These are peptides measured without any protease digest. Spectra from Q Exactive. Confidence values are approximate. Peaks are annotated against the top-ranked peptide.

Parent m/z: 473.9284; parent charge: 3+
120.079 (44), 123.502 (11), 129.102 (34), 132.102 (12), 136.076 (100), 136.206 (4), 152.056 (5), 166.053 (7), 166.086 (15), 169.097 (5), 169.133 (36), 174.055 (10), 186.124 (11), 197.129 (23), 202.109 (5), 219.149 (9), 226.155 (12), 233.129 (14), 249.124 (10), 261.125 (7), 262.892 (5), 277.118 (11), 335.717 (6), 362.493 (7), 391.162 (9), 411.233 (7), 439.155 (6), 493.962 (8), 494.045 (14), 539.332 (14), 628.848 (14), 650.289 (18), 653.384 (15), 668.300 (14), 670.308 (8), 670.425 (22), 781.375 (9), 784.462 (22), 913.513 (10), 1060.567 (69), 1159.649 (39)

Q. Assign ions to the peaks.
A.
- y1, 132.102
- y6, 670.425
- y6^2, 335.717
- y7, 784.462
- y8, 913.513
- y9, 1060.567
- y10, 1159.649
- y11^2, 628.848
- b2, 261.125
- a2, 233.129
- int PV-28, 169.133
- int GK, 186.124
- int PV, 197.129
- int PK, 226.155
- int FE-28, 249.124
- int FE, 277.118
- int FEN, 391.162
- int PKQG, 411.233
- int PKQGK, 539.332
- Imm-F, 120.079
- Imm-Y, 136.076

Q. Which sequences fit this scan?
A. YPVFENPKQGKL (prob. 99%)

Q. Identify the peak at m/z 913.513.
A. m/z 913.513: y8, the last 8 residues (ENPKQGKL), charge 1+.

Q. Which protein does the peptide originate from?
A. Double-stranded RNA-specific adenosine deaminase (ADAR, P55265), residues 989 to 1000.

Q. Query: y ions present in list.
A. y1, y6, y7, y8, y9, y10 and y11.